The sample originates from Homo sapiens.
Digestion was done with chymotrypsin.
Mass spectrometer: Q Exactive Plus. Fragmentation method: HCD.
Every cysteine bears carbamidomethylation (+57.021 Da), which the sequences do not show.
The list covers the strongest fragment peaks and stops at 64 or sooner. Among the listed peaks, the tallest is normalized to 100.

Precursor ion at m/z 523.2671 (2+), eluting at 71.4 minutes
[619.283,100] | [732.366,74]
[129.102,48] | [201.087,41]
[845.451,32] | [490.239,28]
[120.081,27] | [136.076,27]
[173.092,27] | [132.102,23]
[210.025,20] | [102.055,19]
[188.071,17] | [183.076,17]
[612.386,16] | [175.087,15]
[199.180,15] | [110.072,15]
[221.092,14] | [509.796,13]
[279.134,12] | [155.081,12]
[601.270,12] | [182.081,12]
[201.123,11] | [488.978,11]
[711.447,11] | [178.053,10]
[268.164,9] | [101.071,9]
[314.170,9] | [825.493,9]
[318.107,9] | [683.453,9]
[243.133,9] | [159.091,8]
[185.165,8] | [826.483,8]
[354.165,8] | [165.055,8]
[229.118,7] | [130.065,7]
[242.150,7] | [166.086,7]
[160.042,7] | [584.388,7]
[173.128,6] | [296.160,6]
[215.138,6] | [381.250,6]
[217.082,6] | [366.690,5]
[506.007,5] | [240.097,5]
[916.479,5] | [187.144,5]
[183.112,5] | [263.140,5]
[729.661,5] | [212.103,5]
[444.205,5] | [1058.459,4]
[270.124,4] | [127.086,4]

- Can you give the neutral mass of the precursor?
  Neutral mass: 1044.520 Da; formula: (m/z − 1.00728) × 2.

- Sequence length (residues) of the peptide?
  Its length is 8 residues.

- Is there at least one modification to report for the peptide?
  The answer is no.

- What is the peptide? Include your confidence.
  EALIEREW
Confidence in the match: confident

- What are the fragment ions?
  490.24 = y3; 619.28 = y4; 732.37 = y5; 366.69 = y5^2+; 845.45 = y6; 916.48 = y7; 201.09 = b2; 314.17 = b3; 601.27 = y4-H2O; 183.08 = b2-H2O; 296.16 = b3-H2O; 102.06 = a1; 173.09 = a2; 215.14 = int IE-CO; 243.13 = int IE; 159.09 = immonium W